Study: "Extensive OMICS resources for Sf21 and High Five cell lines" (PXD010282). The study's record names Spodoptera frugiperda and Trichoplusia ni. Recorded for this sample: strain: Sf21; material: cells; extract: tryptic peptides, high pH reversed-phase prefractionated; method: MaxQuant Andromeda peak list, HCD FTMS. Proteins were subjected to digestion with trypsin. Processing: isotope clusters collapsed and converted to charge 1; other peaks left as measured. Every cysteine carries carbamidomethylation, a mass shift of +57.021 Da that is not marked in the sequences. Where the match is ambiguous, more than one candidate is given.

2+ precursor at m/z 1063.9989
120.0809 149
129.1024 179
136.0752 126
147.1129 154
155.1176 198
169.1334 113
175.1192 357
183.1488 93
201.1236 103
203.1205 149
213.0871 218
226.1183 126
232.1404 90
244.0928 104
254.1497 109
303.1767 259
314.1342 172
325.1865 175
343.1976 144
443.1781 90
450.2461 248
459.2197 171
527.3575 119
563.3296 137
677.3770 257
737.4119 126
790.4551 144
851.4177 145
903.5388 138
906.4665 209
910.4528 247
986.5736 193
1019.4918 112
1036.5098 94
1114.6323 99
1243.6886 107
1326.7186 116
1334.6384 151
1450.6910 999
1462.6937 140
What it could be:
* VMPDTEM(ox)EQM(ox)LLNIFGAR | likely, 80%
* VM(ox)PDTEM(ox)EQMLLNIFGAR | long shot, 10%
* anything else | long shot, 10%
Positional isomers that this scan does not fully resolve.
Precursor neutral mass: 2125.983 Da
Explained peaks, assuming the first: 120.0809 = imm(F) | 175.1192 = y(1) | 203.1205 = a(2) | 303.1767 = y(3) | 314.1342 = internal-PDT | 443.1781 = internal-PDTE | 450.2461 = y(4) | 563.3296 = y(5) | 677.3770 = y(6) | 790.4551 = y(7) | 903.5388 = y(8) | 986.5736 = y(9)-CH4SO | 1114.6323 = y(10)-CH4SO | 1243.6886 = y(11)-CH4SO